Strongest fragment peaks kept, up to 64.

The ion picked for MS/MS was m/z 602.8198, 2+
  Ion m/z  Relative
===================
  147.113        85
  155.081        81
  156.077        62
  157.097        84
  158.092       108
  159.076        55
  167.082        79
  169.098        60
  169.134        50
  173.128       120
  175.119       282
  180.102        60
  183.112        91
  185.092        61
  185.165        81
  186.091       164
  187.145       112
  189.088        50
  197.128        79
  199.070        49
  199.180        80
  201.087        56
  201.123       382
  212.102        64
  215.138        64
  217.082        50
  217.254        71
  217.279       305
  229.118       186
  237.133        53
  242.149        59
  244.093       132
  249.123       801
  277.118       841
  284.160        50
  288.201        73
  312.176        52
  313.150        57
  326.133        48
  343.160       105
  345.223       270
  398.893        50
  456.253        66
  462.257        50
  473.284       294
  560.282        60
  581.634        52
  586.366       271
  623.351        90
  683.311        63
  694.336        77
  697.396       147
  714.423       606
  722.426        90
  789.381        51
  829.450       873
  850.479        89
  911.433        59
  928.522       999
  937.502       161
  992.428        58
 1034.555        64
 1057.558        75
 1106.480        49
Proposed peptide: FEVDQLQGLR - 0.99
Molecular formula: C53H85N15O17
Calculated monoisotopic mass: 1203.6248 Da
Precursor error: +0.2 ppm
Intensity explained: 66%
Cleavages seen: 9 of 9
Protein: Protein ITPRID2 (ITPRID2, P28290)
Protein positions: 999-1008
Organism: Homo sapiens
Ion assignments:
m/z 175.12: y1
m/z 288.20: y2
m/z 345.22: y3
m/z 473.28: y4
m/z 586.37: y5
m/z 714.42: y6
m/z 829.45: y7
m/z 928.52: y8
m/z 1057.56: y9
m/z 277.12: b2
m/z 158.09: y1-NH3
m/z 456.25: y4-NH3
m/z 697.40: y6-NH3
m/z 249.12: a2
m/z 201.12: internal EV-CO
m/z 229.12: internal EV
m/z 242.15: internal QL
m/z 244.09: internal DQ
m/z 343.16: internal VDQ

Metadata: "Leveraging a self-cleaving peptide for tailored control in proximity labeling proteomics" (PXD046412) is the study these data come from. In terms of species, the sample is from Homo sapiens. The study tests a T2A self-cleaving peptide and a non-cleavable mutant as matched controls for TurboID proximity labeling, so that the protein of interest is present in both experimental and control setups. It is applied to find interactors of the glucocorticoid receptor and the SARS-CoV-2 nucleocapsid and NSP7 proteins in doxycycline-inducible human cells. Conditions of this sample: material: cells; extract: streptavidin pull-down of biotinylated proteins. Protease used: trypsin. Mass spectrometer: Q Exactive HF. Charge deconvolution was applied to those fragments whose charge was readable.